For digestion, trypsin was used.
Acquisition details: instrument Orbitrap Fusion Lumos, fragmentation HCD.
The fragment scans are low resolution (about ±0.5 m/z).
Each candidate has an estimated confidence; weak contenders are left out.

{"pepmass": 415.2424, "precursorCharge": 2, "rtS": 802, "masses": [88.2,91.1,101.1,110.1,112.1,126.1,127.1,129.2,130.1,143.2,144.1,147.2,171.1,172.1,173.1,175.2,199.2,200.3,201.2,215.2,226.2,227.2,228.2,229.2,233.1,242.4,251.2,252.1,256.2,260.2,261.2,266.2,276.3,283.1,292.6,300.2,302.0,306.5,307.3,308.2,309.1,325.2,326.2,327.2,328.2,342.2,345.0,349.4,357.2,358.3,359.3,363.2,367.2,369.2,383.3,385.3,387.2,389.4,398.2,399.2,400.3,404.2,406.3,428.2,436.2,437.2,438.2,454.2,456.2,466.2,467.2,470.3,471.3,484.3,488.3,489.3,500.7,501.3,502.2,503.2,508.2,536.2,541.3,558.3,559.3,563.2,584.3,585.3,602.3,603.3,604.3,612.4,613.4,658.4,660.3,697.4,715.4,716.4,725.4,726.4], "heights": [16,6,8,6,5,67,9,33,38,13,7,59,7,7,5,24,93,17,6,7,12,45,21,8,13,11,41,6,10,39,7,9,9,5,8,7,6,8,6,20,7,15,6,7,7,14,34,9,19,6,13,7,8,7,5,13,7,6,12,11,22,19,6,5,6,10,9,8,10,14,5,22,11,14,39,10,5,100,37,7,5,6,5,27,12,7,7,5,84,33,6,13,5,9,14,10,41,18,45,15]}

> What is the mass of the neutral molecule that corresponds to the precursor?
The calculation (m/z − 1.00728) × 2 returns 828.470 Da.

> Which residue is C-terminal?
Lysine, i.e. K.

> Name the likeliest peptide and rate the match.
QVNEVLK
Reliability: high

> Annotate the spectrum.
{"a_1": 101.1, "y_1-H2O": 129.2, "y_1": 147.2, "b_2": 228.2, "y_2": 260.2, "b_3-NH3": 325.2, "b_3": 342.2, "y_3": 359.3, "b_4-NH3": 454.2, "y_4": 488.3, "y_4 M+1": 489.3, "y_5-H2O": 584.3, "y_5": 602.3, "y_5 M+1": 603.3}

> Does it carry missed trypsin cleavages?
None were missed.

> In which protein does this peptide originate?
Hemicentin-1 (Hmcn1, D3YXG0), residues 204 to 210.